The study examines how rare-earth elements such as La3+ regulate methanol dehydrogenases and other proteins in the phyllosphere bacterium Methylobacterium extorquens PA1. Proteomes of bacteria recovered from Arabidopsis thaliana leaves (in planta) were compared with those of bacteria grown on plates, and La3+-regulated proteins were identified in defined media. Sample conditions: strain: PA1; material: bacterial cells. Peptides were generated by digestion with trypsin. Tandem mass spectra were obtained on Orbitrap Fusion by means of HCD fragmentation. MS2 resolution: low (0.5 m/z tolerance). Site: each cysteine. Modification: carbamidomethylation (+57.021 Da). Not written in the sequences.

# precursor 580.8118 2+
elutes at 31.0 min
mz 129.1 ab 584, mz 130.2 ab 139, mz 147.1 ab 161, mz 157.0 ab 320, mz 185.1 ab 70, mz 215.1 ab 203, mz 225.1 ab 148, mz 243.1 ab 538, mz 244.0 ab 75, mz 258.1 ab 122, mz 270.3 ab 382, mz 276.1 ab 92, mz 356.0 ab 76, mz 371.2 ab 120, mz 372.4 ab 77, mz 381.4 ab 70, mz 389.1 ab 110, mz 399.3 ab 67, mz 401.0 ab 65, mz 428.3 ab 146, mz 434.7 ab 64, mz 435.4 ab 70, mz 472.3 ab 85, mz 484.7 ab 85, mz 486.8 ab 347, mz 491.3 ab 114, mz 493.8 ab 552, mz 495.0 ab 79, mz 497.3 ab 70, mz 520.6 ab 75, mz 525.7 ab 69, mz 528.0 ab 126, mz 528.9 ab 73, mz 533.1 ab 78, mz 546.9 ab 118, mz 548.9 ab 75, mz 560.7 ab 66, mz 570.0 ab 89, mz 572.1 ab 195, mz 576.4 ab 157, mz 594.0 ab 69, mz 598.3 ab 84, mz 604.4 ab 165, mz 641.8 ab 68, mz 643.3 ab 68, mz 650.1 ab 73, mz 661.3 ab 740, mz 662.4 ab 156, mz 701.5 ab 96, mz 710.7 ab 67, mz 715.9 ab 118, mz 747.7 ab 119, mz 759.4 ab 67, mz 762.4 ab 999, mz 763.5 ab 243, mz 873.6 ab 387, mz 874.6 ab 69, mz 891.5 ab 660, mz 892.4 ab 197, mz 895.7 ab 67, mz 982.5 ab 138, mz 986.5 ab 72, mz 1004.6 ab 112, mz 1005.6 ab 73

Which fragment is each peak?
y1 (147.1); y2 (276.1); y6 (604.4); y7 (661.3); y8 (762.4); y9 (891.5); y10 (1004.6); b2 (157.0); b3 (270.3); b4 (399.3); y2-18 (258.1); b4-18 (381.4); a2 (129.1); a4 or y3-18 (371.2); a5 or y4-18 (472.3); precursor-18^2 (572.1); y7+i (662.4); y8+i (763.5); y9+i (892.4); y10+i (1005.6)

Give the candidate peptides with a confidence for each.
1) GVIETGGGTIEK (99%)

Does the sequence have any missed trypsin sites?
None.

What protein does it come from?
Small ribosomal subunit protein bS6 (rpsF, A9W8G4), residues 28 to 39.